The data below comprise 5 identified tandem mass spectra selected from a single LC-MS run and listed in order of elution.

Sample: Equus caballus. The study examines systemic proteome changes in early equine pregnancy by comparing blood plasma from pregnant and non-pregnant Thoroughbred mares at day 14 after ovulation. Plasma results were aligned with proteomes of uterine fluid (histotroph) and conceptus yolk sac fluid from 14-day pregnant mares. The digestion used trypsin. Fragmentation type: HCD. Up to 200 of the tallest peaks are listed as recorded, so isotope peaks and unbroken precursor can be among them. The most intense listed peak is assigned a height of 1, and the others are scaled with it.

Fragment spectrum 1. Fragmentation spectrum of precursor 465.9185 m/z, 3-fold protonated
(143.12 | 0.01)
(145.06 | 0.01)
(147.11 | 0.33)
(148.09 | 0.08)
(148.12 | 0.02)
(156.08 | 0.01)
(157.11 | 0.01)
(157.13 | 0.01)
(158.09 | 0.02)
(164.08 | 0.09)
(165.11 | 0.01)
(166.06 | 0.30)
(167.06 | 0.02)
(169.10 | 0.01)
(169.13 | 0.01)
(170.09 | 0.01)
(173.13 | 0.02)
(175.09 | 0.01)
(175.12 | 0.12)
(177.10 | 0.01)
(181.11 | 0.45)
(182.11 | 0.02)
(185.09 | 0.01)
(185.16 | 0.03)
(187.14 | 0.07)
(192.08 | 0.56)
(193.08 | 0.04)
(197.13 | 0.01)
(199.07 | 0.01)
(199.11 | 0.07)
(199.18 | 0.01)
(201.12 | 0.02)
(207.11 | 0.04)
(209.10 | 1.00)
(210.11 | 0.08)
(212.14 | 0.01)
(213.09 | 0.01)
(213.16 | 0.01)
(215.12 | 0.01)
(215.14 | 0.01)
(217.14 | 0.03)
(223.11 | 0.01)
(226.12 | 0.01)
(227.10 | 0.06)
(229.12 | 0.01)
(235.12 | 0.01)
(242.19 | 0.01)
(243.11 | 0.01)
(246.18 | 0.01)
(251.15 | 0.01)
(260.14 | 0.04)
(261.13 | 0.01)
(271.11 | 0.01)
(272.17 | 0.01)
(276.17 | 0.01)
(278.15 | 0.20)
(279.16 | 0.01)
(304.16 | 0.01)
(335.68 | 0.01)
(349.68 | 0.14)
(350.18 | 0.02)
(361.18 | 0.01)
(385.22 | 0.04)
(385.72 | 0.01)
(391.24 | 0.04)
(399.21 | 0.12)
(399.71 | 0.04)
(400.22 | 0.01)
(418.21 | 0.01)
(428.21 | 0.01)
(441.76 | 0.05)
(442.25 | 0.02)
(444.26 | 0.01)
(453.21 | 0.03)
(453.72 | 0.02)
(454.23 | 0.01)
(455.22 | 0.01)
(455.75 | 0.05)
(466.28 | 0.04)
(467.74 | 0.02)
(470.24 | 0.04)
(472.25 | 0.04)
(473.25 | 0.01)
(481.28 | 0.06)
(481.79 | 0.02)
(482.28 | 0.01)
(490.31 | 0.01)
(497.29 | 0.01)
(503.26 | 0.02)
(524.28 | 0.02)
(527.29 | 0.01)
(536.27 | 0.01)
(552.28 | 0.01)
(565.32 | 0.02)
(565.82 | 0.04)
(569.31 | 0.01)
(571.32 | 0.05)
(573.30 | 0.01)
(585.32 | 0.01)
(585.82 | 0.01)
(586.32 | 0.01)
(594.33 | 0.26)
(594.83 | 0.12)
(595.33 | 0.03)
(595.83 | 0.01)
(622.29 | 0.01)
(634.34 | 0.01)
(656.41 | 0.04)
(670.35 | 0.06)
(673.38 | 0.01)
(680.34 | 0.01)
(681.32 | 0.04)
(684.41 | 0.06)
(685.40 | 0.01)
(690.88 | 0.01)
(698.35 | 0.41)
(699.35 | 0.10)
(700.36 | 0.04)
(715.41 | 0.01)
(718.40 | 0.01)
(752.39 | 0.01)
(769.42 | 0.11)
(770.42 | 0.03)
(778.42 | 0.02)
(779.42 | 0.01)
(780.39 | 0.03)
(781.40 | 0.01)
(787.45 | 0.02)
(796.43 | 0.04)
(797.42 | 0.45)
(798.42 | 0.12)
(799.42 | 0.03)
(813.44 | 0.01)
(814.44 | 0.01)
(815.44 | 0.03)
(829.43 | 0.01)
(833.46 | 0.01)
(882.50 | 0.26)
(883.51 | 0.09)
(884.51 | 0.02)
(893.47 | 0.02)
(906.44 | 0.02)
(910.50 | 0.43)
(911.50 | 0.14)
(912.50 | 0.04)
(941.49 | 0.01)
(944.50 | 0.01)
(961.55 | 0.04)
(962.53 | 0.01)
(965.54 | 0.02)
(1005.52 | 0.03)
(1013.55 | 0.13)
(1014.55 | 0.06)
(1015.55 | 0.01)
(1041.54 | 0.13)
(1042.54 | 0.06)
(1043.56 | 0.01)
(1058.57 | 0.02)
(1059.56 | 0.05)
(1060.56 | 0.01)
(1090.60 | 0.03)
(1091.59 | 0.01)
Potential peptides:
1. AHPESRVEVLMK [99%]
Marked peaks: y1 147.11; y1 M+1 148.12; a2 181.11; a2 M+1 182.11; b2 209.10; b2 M+1 210.11; y2-H2O 260.14; y2-NH3 261.13; y2 278.15; y2 M+1 279.16; y3 391.24; b8^2 453.72; b8^2 M+1 454.23; internal-PESR 470.24; internal-ESRV 472.25; internal-ESRV M+1 473.25; y8^2 481.28; y4 490.31; b9^2 503.26; internal-PESRV 569.31; y10-H2O^2 585.32; y10-NH3^2 585.82; y10-NH3^2 M+1 586.32; y10^2 594.33; y10^2 M+1 594.83; y10^2 M+2 595.33; y10^2 M+3 595.83; internal-PESRVE 698.35; internal-PESRVE M+1 699.35; internal-PESRVE M+2 700.36; b8 906.44; y8 961.55; b9 1005.52; y9 1090.60

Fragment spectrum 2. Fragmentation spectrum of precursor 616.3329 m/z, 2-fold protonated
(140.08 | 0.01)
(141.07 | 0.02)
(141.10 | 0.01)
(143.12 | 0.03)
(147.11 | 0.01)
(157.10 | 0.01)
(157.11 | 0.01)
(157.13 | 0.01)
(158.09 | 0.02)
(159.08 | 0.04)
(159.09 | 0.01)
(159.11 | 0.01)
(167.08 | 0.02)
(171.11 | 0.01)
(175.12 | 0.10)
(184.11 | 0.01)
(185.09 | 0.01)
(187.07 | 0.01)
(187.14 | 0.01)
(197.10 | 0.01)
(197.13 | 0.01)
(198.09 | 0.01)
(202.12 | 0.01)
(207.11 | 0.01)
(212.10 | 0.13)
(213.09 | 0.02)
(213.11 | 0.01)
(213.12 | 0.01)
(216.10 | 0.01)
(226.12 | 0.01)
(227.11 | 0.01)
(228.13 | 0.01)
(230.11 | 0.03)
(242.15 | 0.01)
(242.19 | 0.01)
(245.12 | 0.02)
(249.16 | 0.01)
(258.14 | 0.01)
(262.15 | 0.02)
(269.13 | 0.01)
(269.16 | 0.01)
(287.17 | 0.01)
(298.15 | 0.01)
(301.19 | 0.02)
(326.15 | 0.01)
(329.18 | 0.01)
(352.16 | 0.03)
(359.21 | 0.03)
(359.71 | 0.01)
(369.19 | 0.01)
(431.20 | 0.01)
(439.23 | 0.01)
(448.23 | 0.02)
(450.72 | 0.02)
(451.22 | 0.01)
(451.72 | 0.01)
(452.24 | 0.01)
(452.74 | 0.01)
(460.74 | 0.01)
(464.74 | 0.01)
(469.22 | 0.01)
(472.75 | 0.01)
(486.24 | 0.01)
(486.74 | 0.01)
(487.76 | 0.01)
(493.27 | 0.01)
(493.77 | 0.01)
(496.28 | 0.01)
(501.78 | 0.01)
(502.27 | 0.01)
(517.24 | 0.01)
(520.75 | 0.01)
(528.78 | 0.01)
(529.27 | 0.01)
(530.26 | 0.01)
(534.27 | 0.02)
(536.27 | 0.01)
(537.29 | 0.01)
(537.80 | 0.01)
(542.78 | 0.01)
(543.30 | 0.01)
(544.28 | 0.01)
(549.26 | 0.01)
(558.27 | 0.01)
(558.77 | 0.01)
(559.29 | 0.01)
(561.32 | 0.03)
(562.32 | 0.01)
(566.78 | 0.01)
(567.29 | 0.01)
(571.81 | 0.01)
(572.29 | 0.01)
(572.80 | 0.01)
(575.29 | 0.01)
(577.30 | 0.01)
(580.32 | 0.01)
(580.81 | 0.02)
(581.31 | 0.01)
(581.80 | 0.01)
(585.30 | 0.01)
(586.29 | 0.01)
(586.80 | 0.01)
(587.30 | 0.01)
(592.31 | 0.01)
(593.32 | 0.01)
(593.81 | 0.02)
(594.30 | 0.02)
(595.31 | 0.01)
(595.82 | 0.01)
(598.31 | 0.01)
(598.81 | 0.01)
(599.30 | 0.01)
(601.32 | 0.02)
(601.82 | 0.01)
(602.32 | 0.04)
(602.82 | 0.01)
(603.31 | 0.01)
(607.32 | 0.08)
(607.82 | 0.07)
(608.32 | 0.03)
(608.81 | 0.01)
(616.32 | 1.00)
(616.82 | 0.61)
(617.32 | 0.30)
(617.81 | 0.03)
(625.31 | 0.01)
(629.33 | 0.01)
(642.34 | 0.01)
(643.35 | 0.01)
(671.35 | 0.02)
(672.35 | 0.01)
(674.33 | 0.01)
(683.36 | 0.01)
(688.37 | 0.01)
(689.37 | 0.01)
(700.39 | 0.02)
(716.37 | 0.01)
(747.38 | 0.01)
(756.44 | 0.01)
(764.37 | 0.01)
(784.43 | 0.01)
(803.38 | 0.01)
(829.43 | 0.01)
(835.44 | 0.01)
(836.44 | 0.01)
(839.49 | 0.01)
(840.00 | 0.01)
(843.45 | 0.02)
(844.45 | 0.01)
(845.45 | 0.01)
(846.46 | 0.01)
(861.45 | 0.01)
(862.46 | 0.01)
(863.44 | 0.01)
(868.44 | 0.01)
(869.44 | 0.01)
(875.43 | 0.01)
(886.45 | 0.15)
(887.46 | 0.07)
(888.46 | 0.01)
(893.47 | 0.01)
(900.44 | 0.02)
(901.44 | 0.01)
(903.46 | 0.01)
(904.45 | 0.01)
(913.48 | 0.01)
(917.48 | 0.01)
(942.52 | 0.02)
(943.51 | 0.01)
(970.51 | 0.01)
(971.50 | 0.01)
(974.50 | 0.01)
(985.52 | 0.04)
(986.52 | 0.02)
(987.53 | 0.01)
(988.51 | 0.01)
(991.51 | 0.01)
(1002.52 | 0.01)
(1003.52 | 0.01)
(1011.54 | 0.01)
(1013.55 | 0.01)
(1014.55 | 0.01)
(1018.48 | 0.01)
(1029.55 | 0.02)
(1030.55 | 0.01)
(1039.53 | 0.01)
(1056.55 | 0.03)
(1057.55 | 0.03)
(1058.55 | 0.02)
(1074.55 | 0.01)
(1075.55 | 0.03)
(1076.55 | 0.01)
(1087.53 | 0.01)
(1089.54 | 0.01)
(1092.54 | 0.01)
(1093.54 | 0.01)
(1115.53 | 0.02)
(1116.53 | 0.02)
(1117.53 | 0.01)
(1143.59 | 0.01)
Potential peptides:
1. ASAVGERLWSR [99%]
Marked peaks: b2-H2O 141.07; internal-AV-CO 143.12; internal-VG 157.10; y1-H2O 157.11; y1-NH3 158.09; b2 159.08; immonium W 159.09; internal-AV 171.11; y1 175.12; internal-GE 187.07; a3 202.12; b3-H2O 212.10; b3-H2O M+1 213.11; internal-AVG 228.13; b3 230.11; y2-NH3 245.12; internal-SAV 258.14; y2 262.15; a4 301.19; b4 329.18; y5^2 359.21; y5^2 M+1 359.71; y3-NH3 431.20; y3 448.23; y7^2 452.24; y7^2 M+1 452.74; y8-NH3^2 493.27; y8-NH3^2 M+1 493.77; y8^2 501.78; y9-NH3^2 528.78; b10^2 529.27; y9^2 537.29; y4-H2O 543.30; y4 561.32; y4 M+1 562.32; y10-H2O^2 571.81; y10-NH3^2 572.29; y10-NH3^2 M+1 572.80; y10^2 580.81; y10^2 M+1 581.31; p-H2O^2 607.32; p-H2O^2 M+1 607.82; a7 643.35; b7 671.35; b7 M+1 672.35; y5-NH3 700.39; a8 756.44; b8 784.43; y6-NH3 829.43; y6 846.46; y7-NH3 886.45; y7-NH3 M+1 887.46; y7-NH3 M+2 888.46; b9 970.51; y8-NH3 985.52; y8-NH3 M+1 986.52; y8-NH3 M+2 987.53; a10 1029.55; a10 M+1 1030.55; b10-H2O 1039.53; y9-NH3 1056.55; b10 1057.55; y10-NH3 1143.59

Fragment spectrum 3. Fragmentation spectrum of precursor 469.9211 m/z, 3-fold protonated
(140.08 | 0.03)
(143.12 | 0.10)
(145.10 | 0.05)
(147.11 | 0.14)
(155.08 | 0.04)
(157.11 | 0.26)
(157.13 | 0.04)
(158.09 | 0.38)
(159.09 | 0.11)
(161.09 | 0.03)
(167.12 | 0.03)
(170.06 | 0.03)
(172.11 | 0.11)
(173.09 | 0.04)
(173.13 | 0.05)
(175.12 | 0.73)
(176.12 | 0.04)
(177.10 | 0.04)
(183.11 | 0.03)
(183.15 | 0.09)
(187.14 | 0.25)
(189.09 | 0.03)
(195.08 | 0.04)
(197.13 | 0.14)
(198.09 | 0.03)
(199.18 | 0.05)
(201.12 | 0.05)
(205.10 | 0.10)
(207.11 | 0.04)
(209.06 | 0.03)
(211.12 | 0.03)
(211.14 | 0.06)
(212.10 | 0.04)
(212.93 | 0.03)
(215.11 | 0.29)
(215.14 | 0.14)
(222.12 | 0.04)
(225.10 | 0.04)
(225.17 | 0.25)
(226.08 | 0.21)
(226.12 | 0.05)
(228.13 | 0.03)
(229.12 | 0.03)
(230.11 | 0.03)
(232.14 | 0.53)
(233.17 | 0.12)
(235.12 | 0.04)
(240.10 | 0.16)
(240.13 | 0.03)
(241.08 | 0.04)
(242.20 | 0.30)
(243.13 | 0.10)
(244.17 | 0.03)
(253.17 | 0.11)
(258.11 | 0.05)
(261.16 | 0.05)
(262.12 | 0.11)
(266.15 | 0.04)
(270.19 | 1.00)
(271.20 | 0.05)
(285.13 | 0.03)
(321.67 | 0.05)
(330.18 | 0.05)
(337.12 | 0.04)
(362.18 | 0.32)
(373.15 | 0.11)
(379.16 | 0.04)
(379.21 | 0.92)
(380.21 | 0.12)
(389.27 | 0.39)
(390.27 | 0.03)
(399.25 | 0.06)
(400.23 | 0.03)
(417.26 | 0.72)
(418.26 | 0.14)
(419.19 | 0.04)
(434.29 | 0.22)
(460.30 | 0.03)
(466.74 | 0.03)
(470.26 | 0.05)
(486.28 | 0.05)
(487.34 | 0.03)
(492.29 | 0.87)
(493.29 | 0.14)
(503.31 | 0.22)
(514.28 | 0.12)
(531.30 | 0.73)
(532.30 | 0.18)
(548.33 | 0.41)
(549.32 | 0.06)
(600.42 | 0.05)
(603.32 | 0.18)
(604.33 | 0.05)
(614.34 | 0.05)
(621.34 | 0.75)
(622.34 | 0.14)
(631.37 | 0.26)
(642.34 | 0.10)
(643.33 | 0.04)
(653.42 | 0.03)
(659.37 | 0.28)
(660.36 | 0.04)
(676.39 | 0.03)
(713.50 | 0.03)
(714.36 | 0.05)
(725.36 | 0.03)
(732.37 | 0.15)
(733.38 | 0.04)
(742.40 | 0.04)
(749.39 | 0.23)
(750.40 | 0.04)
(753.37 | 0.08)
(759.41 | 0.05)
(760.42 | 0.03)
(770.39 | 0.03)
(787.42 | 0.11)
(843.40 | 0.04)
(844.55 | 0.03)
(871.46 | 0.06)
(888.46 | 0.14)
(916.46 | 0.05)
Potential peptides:
1. RLFNQQELFGR [99%]
Marked peaks: y1-H2O 157.11; y1-NH3 158.09; y1 175.12; y1 M+1 176.12; internal-FG-CO 177.10; internal-FG 205.10; y2-NH3 215.11; internal-EL-CO 215.14; internal-QE-CO 230.11; y2 232.14; internal-LF-CO 233.17; internal-QE-H2O 240.10; a2 242.20; internal-EL 243.13; b2-NH3 253.17; internal-QE 258.11; internal-LF 261.16; internal-FN 262.12; b4^2 266.15; b2 270.19; b2 M+1 271.20; b5-NH3^2 321.67; b5^2 330.18; y3-NH3 362.18; y3 379.21; y3 M+1 380.21; a3 389.27; a3 M+1 390.27; b3-H2O 399.25; b3-NH3 400.23; b3 417.26; b3 M+1 418.26; y4 492.29; y4 M+1 493.29; a4 503.31; b4-NH3 514.28; b4 531.30; y5-H2O 603.32; y5-H2O M+1 604.33; y5 621.34; y5 M+1 622.34; b5-NH3 642.34; b5 659.37; y6-NH3 732.37; y6-NH3 M+1 733.38; y6 749.39; y6 M+1 750.40; b6-NH3 770.39; b6 787.42; a7 888.46; b7 916.46

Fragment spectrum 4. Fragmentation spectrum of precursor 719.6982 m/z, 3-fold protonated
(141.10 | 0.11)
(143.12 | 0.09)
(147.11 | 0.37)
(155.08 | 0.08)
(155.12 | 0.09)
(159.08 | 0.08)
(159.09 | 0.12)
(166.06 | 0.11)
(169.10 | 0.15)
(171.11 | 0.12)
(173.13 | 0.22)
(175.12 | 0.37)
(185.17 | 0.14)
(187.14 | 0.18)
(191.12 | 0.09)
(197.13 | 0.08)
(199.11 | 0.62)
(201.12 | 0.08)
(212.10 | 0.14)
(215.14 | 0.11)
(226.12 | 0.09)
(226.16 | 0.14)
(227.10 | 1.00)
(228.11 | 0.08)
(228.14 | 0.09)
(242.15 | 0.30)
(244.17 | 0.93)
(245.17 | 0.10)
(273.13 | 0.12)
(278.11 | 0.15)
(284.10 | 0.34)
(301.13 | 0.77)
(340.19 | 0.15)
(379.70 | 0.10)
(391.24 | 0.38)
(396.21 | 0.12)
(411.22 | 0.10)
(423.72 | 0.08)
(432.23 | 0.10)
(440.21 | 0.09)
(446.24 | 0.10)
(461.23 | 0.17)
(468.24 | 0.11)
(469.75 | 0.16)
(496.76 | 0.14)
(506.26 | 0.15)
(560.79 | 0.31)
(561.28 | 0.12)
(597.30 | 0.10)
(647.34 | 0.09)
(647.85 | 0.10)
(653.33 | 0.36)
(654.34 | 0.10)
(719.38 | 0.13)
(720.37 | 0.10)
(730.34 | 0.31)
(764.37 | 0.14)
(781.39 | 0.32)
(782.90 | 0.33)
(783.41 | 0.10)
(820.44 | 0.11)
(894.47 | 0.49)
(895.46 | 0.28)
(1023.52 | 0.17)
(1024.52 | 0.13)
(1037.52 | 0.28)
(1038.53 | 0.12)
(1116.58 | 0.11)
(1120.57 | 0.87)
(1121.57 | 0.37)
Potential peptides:
1. YHKYNLFAPEIQFDFPK [99%]
Marked peaks: internal-AP-CO 141.10; y1 147.11; internal-AP 169.10; internal-PE-CO 199.11; y2-H2O 226.16; internal-PE 227.10; internal-NL 228.14; internal-IQ 242.15; y2 244.17; y2 M+1 245.17; a2 273.13; internal-YN 278.11; b2 301.13; internal-PEI 340.19; y3 391.24; b3-H2O 411.22; internal-NLFA 446.24; internal-PEIQ 468.24; y4 506.26; y9^2 560.79; y9^2 M+1 561.28; y5 653.33; internal-PEIQFD 730.34; y6-NH3 764.37; y6 781.39; y7 894.47; y8 1023.52; y8 M+1 1024.52; b8 1037.52; b8 M+1 1038.53; y9 1120.57; y9 M+1 1121.57

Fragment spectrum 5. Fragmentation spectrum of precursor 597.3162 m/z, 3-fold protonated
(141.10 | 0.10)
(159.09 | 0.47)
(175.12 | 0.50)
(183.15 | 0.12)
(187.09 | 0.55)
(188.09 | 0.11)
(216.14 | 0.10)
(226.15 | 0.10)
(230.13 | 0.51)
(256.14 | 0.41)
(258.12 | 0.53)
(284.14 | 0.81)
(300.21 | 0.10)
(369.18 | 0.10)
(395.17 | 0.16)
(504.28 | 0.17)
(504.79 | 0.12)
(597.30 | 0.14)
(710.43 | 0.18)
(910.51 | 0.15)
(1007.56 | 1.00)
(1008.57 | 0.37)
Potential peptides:
1. AWEPWLPAEALHTLR [90%]
Marked peaks: immonium W 159.09; y1 175.12; a2 230.13; internal-PW-CO 256.14; b2 258.12; internal-PW 284.14; internal-PAEA 369.18; y9^2 504.28; y9^2 M+1 504.79; y6 710.43; y8 910.51; y9 1007.56; y9 M+1 1008.57